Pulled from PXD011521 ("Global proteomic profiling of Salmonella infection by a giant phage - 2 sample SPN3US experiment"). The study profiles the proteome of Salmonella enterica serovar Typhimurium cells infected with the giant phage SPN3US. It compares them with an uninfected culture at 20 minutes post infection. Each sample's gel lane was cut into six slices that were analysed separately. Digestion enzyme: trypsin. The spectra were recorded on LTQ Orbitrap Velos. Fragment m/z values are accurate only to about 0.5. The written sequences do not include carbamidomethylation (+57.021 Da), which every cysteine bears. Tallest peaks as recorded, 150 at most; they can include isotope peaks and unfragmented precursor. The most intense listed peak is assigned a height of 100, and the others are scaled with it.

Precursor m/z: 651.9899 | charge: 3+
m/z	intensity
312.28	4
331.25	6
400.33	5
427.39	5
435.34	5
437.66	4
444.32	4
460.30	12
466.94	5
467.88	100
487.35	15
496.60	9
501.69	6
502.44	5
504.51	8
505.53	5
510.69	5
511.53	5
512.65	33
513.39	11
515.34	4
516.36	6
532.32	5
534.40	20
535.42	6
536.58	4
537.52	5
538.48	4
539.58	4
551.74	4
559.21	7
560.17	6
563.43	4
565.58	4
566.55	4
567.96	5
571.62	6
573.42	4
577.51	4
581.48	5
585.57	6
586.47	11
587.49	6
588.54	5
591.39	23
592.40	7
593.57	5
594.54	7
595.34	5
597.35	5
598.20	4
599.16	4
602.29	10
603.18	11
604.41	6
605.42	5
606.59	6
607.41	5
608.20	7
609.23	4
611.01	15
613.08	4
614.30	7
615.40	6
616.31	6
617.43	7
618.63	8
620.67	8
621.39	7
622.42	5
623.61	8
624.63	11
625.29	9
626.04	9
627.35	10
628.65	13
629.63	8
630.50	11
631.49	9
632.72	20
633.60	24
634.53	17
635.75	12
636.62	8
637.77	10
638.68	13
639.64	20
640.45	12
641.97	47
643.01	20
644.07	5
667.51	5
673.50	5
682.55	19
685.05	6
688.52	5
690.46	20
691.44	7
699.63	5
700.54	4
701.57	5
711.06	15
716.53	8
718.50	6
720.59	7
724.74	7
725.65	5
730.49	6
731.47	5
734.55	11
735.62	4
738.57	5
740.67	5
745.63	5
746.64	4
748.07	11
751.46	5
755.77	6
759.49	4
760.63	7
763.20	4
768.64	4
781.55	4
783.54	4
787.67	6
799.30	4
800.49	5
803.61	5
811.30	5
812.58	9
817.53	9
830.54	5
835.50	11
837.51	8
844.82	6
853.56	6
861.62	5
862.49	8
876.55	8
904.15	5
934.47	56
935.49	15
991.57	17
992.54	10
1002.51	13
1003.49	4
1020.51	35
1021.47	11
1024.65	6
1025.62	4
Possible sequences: unidentified